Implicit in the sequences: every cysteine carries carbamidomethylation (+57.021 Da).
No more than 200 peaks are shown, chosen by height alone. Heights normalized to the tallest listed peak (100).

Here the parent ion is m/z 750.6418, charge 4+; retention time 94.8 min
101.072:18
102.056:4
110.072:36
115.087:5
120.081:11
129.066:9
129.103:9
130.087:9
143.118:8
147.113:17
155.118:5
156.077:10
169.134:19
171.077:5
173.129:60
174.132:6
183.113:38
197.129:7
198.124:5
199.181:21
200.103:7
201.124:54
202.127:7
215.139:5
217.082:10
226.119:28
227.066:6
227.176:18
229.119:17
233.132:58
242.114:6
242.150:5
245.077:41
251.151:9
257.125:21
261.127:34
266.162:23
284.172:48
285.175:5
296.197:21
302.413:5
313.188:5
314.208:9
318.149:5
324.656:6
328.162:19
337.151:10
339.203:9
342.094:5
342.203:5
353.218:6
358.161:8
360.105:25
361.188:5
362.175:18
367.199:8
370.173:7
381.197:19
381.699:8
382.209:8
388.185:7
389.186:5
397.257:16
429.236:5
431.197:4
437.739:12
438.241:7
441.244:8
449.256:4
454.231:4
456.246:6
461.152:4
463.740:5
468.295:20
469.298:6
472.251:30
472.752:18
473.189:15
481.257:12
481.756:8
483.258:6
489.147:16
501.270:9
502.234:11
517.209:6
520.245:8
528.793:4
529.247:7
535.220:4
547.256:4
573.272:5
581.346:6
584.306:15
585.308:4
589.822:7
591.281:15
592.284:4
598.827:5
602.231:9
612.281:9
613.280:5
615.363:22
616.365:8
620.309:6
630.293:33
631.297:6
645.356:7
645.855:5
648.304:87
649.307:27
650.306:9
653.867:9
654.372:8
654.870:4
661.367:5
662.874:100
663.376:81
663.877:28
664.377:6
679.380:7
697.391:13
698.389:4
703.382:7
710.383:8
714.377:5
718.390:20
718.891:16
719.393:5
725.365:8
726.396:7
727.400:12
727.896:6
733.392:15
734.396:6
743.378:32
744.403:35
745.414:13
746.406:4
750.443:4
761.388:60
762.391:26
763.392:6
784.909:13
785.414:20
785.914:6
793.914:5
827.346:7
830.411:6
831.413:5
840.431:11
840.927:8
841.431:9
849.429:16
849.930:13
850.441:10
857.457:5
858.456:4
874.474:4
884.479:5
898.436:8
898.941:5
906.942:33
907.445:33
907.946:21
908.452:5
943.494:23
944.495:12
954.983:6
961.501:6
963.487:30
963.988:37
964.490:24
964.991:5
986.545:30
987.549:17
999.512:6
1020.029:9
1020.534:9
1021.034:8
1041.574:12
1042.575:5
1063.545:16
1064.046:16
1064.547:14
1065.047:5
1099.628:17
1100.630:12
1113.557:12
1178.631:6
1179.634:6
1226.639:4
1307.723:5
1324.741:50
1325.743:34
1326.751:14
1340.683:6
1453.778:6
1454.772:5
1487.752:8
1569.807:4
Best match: M(+15.99)ITSAAGIISLLDEDEPQLK(+114.04)EFALHK
Chance of being right: 99%
PTMs: oxidation on M1 and a diglycine remnant of ubiquitin on K20
Elemental formula: C132H215N33O44S
Calculated mass: 2998.5321 Da
Mass error: +2.0 ppm
Intensity explained: 80%
Precursor neutral mass: 2998.538 Da
Ions assigned:
101.07: immonium Q
102.06: immonium E
110.07: immonium H
120.08: immonium F
129.07: int AG
129.10: y(1)-H2O
130.09: y(1)-NH3
147.11: y(1)
173.13: int IS-CO
174.13: int IS-CO iso1
183.11: int IS-H2O
197.13: b(2)-CH4SO
198.12: int PQ-CO
199.18: int II-CO
200.10: int AAG
201.12: int IS
202.13: int IS iso1
215.14: int IT
217.08: int DE-CO
226.12: int PQ
227.07: int DE-H2O
227.18: int II
229.12: int LD
233.13: a(2)
242.15: int QL
245.08: int DE
251.15: int LH
261.13: b(2)
266.16: y(2)-H2O
284.17: y(2)
285.18: y(2) iso1
296.20: int IIS-H2O
313.19: int AAGI
314.21: int IIS
339.20: int PQL
342.09: int DED-H2O
342.20: int LLD
358.16: int LDE
360.11: int DED
362.18: b(3)
397.26: y(3)
429.24: int SLLD
431.20: b(4)-H2O
456.25: b(5)-CH4SO
468.30: y(4)
469.30: y(4) iso1
473.19: int LDED
489.15: int DEDE
502.23: b(5)-H2O
520.25: b(5)
573.27: b(6)-H2O
581.35: int PQLK(+114.04)
584.31: b(7)-CH4SO
585.31: b(7)-CH4SO iso1
591.28: b(6)
592.28: b(6) iso1
615.36: y(5)
616.37: y(5) iso1
620.31: a(7)
630.29: b(7)-H2O
631.30: b(7)-H2O iso1
648.30: b(7)
649.31: b(7) iso1
650.31: b(7) iso2
653.87: y(10)-H2O 2+
654.37: y(10)-H2O 2+ iso1
654.87: y(10)-H2O 2+ iso2
662.87: y(10) 2+
663.38: y(10) 2+ iso1
663.88: y(10) 2+ iso2
664.38: y(10) 2+ iso3
697.39: b(8)-CH4SO
698.39: b(8)-CH4SO iso1
710.38: int PQLK(+114.04)E
718.39: y(11)-H2O 2+
718.89: y(11)-H2O 2+ iso1
719.39: y(11)-H2O 2+ iso2
726.40: y(6)-H2O
727.40: y(11) 2+
727.90: y(11) 2+ iso1
733.39: a(8)
734.40: a(8) iso1
743.38: b(8)-H2O
744.40: y(6)
761.39: b(8)
762.39: b(8) iso1
763.39: b(8) iso2
784.91: y(12) 2+
785.41: y(12) 2+ iso1
785.91: y(12) 2+ iso2
840.43: y(13)-H2O 2+
840.93: y(13)-H2O 2+ iso1
841.43: y(13)-H2O 2+ iso2
849.43: y(13) 2+
849.93: y(13) 2+ iso1
857.46: int PQLK(+114.04)EF
858.46: int PQLK(+114.04)EF iso1
874.47: b(9)
898.44: y(14)-NH3 2+
898.94: y(14)-NH3 2+ iso1
906.94: y(14) 2+
907.45: y(14) 2+ iso1
907.95: y(14) 2+ iso2
908.45: y(14) 2+ iso3
943.49: b(10)-H2O
944.50: b(10)-H2O iso1
961.50: b(10)
963.49: y(15) 2+
963.99: y(15) 2+ iso1
964.49: y(15) 2+ iso2
964.99: y(15) 2+ iso3
986.55: y(7)
987.55: y(7) iso1
1020.03: y(16) 2+
1020.53: y(16) 2+ iso1
1021.03: y(16) 2+ iso2
1063.55: y(17) 2+
1064.05: y(17) 2+ iso1
1064.55: y(17) 2+ iso2
1065.05: y(17) 2+ iso3
1099.63: y(8)
1100.63: y(8) iso1
1307.72: y(10)-NH3
1324.74: y(10)
1325.74: y(10) iso1
1326.75: y(10) iso2
1453.78: y(11)
1454.77: y(11) iso1

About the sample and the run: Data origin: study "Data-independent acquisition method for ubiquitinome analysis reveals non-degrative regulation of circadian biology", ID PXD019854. The sample is from Homo sapiens. Experimental condition: strain: U2OS; material: cells; treatment: MG132 (proteasome inhibitor); dose: 10 µM; time: 4 h; medium: DMEM with 10% fetal bovine serum; extract: diGly (K-ε-GG) antibody enrichment; fraction: pool P1. The proteins underwent trypsin digestion. Fragmentation: HCD; instrument: Q Exactive.